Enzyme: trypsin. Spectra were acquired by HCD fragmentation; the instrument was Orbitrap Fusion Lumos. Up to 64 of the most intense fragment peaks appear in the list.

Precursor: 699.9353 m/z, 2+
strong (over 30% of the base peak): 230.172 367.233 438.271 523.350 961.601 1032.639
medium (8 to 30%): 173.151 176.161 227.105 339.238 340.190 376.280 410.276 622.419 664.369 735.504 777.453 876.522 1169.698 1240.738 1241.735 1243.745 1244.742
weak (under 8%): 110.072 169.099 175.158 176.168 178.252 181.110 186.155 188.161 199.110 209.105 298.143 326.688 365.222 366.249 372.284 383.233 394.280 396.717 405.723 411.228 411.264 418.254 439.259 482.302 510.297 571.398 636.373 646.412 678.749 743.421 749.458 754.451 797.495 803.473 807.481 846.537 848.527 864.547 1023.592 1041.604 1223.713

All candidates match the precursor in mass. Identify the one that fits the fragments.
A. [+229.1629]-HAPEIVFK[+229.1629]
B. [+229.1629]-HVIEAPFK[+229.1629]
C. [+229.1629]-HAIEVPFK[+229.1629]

A - [+229.1629]-HAPEIVFK[+229.1629].

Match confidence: very high, 99%
Matched peaks: [(110.072, "immonium H"), (169.099, "int. AP"), (199.110, "int. PE-CO"), (227.105, "int. PE"), (230.172, "tag ion"), (298.143, "int. APE"), (339.238, "a1"), (340.190, "int. PEI"), (367.233, "b1"), (376.280, "y1"), (410.276, "a2"), (411.228, "int. APEI"), (438.271, "b2"), (439.259, "int. PEIV"), (523.350, "y2"), (622.419, "y3"), (636.373, "a4"), (664.369, "b4"), (735.504, "y4"), (749.458, "a5"), (777.453, "b5"), (846.537, "y5-H2O"), (848.527, "a6"), (864.547, "y5"), (876.522, "b6"), (961.601, "y6"), (1023.592, "b7"), (1032.639, "y7")]